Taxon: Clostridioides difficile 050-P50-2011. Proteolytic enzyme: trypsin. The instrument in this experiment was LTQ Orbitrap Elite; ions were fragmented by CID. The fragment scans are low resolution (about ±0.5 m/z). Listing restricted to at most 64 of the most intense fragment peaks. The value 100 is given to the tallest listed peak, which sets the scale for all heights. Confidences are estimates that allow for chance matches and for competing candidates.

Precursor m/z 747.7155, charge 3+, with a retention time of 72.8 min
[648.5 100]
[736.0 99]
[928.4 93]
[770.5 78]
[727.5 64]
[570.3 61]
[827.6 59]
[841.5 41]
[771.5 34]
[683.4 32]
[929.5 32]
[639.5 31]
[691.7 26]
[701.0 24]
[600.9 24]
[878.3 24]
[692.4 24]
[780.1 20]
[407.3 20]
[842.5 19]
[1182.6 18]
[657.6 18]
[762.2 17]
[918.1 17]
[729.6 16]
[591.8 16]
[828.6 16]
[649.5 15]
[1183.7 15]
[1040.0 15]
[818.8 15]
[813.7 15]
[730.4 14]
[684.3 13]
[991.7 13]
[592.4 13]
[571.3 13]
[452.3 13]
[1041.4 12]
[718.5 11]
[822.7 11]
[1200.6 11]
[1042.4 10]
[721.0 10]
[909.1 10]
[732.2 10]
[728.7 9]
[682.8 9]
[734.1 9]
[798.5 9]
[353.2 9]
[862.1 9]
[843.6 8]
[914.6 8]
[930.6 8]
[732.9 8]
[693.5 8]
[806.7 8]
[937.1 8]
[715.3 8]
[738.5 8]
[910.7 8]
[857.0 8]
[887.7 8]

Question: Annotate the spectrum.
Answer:
b12-H2O^2 648.5
y8 928.4
y6 770.5
b14-H2O^2 727.5
y4 570.3
b16-H2O^2 827.6
y7 841.5
y6 M+1 771.5
y5 683.4
y8 M+1 929.5
b13^2 701.0
b15^2 780.1
y3 407.3
y7 M+1 842.5
b11-H2O or y11-NH3 1182.6
b12^2 657.6
b17^2 918.1
y5 M+1 684.3
b18^2 991.7
y4 M+1 571.3
b4-NH3 452.3
y9 1041.4
y15^2 822.7
b11 1200.6
b17-H2O^2 909.1
b7 798.5
b3-NH3 353.2
y8-H2O 910.7

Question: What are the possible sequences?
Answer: QQIVESLDEGTISASIYM(ox)LK
Certainty: almost certain
Other candidates: n/a